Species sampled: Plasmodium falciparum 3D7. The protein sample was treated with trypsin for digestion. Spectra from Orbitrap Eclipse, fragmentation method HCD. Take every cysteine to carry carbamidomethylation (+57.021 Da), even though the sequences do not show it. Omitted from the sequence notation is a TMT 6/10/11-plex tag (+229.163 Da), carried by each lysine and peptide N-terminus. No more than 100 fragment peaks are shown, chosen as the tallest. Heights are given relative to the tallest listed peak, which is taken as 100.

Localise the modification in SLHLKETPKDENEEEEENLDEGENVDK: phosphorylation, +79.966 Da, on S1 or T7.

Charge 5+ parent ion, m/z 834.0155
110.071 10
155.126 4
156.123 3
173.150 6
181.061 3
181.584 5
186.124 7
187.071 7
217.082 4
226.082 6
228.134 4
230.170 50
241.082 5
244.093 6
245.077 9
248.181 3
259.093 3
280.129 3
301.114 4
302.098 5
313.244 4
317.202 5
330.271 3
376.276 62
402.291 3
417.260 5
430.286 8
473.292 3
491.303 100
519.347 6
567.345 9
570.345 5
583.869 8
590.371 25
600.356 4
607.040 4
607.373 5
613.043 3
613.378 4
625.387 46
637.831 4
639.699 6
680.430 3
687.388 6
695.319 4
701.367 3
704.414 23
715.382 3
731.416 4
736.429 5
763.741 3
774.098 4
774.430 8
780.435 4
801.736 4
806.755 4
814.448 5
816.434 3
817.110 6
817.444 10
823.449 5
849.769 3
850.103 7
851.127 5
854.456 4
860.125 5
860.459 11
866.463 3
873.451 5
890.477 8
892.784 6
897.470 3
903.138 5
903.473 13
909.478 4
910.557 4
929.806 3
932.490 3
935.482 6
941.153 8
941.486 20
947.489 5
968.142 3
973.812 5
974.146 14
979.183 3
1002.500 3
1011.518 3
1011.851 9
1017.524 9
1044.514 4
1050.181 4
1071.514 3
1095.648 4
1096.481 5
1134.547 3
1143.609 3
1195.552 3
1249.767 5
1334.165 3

Take b2 at 430.286, b3 at 567.345 and b6^2 at 583.869: this evidence fits T7 and not S1. SLHLKET[+79.9663]PKDENEEEEENLDEGENVDK, with T7 as the site.

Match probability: 0.99
Fragment assignments: y1 (376.276), y2 (491.303), y3 (590.371), y4 (704.414), y6 (890.477), y8 (1134.547), b1 (317.202), b2 (430.286), b3 (567.345), b4 (680.430), b5^2 (519.347), b6^2 (583.869), b10^3 (639.699), b13^3 (763.741), b14^3 (806.755), b15^3 (849.769), b16^3 (892.784), b18^3 (973.812), y2-H2O (473.292), y4-NH3 (687.388), y5-NH3 (816.434), y6-NH3 (873.451), y7-NH3 (1002.500), b7-H3PO4 (1249.767), b7-H3PO4^2 (625.387), a2 (402.291), internal EG (187.071), internal DE-CO (217.082), internal EN-H2O (226.082), internal NL (228.134), internal EE-H2O (241.082), internal EN (244.093), internal DE (245.077), internal EE (259.093), internal GEN (301.114), internal DEG (302.098), internal PKD (570.345), imm. H (110.071), tag ion (230.170), b15^3 isotope (850.103), b18^3 isotope (974.146)